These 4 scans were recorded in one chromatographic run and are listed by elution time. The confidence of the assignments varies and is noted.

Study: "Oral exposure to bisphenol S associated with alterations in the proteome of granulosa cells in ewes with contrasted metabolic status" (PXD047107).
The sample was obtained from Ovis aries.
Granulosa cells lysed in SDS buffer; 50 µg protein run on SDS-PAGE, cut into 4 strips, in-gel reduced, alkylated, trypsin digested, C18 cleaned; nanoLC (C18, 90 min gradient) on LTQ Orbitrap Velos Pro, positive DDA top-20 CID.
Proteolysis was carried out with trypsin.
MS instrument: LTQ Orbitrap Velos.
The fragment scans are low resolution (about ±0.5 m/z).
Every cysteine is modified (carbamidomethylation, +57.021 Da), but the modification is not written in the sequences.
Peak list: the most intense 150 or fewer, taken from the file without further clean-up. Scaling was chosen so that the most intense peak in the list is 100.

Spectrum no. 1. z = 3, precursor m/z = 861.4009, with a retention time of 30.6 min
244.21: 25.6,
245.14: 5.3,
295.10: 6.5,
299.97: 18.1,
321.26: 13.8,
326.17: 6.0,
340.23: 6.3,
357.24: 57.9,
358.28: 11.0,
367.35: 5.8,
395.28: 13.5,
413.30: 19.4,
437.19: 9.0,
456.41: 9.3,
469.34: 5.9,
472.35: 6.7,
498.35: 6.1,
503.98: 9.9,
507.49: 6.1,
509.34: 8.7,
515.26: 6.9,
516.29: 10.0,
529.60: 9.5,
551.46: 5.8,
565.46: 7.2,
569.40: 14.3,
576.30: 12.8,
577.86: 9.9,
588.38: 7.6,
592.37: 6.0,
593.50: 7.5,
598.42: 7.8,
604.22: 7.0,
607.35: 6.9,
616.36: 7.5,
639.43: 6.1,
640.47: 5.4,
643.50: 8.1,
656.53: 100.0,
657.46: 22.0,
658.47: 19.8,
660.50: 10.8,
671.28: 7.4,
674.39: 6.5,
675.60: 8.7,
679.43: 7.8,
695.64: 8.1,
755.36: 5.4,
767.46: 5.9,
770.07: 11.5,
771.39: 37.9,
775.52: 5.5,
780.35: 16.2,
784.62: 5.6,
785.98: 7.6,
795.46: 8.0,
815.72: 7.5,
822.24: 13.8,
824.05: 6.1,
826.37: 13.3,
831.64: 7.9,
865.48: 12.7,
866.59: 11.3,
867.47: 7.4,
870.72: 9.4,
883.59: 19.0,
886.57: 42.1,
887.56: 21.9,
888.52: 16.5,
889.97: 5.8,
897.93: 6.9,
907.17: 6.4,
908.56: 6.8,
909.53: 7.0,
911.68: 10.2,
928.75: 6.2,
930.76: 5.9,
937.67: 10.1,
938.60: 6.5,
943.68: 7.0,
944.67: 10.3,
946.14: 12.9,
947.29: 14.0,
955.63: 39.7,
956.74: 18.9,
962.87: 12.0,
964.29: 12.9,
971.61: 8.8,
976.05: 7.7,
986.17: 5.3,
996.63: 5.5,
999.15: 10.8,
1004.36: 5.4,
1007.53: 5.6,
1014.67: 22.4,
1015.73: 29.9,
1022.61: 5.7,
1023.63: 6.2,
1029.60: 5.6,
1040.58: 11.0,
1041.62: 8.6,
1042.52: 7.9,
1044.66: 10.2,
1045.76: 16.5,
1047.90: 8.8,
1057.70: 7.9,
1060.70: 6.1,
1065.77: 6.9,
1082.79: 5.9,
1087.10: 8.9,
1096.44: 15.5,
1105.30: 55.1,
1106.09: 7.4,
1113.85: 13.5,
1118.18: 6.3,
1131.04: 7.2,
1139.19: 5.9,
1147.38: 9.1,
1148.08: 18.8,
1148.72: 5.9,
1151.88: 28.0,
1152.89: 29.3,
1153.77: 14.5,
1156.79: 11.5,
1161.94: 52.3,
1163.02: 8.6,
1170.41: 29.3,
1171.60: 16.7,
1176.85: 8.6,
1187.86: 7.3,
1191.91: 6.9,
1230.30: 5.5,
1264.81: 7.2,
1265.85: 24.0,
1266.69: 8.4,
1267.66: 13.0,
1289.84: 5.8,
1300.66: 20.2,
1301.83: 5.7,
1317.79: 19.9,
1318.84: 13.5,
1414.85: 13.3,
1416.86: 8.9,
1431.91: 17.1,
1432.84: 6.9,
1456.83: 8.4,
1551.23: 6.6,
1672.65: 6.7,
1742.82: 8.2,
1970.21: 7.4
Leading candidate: unidentified

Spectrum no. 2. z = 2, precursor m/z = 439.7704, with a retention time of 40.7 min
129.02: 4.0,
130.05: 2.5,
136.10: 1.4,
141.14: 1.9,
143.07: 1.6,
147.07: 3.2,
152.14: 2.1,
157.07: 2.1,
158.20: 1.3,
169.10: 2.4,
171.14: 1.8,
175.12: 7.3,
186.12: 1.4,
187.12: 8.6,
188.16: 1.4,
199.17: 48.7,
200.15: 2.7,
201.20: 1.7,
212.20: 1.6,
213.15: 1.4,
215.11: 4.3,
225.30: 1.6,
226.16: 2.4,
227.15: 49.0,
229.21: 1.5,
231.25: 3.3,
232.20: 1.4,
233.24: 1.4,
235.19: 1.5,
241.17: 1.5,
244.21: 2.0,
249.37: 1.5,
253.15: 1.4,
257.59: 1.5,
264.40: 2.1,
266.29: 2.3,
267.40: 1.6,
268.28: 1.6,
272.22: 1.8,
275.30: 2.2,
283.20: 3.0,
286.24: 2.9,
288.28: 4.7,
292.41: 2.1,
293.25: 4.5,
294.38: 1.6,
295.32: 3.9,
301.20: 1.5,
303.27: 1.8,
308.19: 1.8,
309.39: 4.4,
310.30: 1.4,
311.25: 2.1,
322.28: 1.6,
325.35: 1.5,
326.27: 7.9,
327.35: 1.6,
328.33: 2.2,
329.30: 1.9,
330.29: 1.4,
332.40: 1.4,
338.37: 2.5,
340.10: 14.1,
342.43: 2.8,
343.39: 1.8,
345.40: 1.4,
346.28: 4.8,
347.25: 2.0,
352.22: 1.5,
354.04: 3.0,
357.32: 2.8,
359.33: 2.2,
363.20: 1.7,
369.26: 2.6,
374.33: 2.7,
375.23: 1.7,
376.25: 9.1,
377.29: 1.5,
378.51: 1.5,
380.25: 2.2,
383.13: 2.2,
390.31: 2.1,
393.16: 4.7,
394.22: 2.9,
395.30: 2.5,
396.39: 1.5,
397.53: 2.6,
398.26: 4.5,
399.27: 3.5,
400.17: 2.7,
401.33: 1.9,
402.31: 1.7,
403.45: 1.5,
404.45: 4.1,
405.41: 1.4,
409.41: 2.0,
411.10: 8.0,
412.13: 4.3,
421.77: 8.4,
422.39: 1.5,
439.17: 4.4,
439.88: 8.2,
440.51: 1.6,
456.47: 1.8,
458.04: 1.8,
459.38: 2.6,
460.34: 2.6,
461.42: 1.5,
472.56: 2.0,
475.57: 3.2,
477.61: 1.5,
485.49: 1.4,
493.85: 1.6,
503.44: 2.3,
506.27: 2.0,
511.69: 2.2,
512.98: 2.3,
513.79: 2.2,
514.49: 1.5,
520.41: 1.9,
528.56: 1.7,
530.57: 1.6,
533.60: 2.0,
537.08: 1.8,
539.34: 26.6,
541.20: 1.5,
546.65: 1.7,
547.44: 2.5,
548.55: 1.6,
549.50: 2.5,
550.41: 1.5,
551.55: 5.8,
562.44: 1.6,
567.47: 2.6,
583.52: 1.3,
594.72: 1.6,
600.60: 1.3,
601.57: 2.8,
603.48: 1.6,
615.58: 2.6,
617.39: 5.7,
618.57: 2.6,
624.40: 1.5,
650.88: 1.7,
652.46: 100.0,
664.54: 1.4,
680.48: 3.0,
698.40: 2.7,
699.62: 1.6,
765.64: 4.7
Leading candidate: LLTFKEK (0.30); or something unlisted (0.70)
Fragment annotation:
- y5, 652.46
- b2, 227.15
- a2, 199.17
- y4, 551.55
- y6, 765.64
- y3, 404.45
- b4, 475.57
- b3, 328.33
- y3+i, 405.41

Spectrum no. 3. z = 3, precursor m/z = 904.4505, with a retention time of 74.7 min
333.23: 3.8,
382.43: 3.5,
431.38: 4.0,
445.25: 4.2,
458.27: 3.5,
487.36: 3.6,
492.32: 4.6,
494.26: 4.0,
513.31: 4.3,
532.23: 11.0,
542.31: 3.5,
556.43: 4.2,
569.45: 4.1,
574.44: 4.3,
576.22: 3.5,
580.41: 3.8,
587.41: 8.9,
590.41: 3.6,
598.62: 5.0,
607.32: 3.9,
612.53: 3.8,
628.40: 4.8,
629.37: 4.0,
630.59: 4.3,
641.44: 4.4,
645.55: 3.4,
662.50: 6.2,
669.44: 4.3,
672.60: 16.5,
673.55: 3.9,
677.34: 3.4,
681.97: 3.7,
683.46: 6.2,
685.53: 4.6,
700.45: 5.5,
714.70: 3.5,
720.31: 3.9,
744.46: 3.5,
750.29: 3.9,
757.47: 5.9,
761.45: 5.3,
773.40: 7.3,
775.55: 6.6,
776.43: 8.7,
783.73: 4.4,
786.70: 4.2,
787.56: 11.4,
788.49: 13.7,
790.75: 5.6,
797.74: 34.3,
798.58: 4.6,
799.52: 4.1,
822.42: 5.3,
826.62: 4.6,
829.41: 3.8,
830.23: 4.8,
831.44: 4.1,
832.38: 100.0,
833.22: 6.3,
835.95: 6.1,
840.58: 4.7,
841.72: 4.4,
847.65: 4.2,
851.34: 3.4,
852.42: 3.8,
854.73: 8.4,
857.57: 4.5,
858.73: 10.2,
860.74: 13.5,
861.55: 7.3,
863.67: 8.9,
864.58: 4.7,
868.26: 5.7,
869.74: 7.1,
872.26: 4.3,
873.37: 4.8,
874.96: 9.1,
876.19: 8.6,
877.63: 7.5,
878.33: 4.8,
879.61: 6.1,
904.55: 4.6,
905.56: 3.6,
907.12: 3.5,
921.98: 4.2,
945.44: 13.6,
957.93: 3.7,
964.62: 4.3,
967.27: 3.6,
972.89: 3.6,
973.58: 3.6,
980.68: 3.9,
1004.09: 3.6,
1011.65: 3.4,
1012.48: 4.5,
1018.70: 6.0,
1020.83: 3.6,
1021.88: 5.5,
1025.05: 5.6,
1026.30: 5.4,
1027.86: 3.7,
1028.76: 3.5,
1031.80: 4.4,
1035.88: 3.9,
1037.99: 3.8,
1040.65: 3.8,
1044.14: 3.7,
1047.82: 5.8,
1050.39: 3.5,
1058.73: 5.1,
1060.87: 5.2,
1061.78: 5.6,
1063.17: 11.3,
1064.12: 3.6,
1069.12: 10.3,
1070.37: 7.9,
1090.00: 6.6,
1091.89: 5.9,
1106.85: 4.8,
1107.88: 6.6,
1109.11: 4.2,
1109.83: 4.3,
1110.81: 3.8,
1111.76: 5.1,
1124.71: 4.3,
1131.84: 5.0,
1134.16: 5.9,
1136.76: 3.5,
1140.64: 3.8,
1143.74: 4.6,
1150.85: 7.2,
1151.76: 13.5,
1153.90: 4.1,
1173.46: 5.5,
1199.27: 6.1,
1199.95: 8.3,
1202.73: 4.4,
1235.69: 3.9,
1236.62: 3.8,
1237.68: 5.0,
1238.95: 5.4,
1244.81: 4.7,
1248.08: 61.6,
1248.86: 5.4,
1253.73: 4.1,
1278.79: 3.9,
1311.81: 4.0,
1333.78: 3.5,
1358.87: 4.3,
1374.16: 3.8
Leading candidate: GCPPGSLETLQLDVRDADSIAAAQAR (0.95)
PTMs: only the fixed ones
Calculated monoisotopic mass: 2710.3344 Da
Bond coverage: 8 of 25
Fragment annotation:
- y24³⁺, 832.38
- y24²⁺, 1248.08
- y13²⁺, 672.60
- y8, 787.56
- b20²⁺, 1063.17
- y6, 587.41
- y7, 700.45
- b10, 1012.48
- y4, 445.25
- y10, 973.58

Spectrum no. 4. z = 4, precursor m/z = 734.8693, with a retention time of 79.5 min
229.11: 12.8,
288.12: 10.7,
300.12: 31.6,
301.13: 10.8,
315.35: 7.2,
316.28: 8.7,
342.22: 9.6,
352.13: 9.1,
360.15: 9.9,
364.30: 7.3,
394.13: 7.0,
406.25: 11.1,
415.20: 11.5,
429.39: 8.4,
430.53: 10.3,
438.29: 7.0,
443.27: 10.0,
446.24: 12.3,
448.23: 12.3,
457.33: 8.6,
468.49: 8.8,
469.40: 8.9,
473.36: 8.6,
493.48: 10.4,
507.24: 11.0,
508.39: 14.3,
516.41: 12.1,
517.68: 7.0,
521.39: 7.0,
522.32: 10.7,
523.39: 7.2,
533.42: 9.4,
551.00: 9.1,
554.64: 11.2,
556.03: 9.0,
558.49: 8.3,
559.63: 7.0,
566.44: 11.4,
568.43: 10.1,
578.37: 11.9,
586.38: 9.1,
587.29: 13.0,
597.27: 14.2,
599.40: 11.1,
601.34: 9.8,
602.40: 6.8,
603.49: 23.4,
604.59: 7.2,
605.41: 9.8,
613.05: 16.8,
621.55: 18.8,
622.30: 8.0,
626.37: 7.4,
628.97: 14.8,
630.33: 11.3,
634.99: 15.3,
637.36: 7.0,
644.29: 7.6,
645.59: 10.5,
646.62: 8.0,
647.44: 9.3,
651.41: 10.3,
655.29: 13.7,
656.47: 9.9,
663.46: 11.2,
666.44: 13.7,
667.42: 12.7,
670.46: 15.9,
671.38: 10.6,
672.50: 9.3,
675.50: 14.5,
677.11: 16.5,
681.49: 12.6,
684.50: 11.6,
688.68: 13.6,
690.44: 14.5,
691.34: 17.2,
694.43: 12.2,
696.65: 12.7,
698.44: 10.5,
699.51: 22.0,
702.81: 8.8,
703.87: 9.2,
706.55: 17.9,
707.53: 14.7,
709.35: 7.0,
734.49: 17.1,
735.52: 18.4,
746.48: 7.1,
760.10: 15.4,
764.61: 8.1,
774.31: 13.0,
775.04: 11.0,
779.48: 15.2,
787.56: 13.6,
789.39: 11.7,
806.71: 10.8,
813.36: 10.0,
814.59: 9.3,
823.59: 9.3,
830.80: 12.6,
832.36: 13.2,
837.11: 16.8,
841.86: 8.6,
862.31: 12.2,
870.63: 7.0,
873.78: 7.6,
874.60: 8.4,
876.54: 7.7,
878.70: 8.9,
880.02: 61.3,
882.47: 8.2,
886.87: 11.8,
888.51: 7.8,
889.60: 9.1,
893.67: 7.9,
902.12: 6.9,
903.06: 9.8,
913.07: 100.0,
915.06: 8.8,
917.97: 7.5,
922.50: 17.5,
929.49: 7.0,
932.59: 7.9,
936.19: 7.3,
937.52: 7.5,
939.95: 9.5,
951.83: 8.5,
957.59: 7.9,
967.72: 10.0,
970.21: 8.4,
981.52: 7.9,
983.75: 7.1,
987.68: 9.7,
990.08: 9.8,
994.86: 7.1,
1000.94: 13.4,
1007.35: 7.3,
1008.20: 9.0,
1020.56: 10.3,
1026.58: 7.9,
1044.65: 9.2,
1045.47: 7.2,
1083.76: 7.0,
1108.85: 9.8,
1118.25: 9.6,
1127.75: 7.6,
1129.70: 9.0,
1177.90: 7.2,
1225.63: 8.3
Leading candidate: unassigned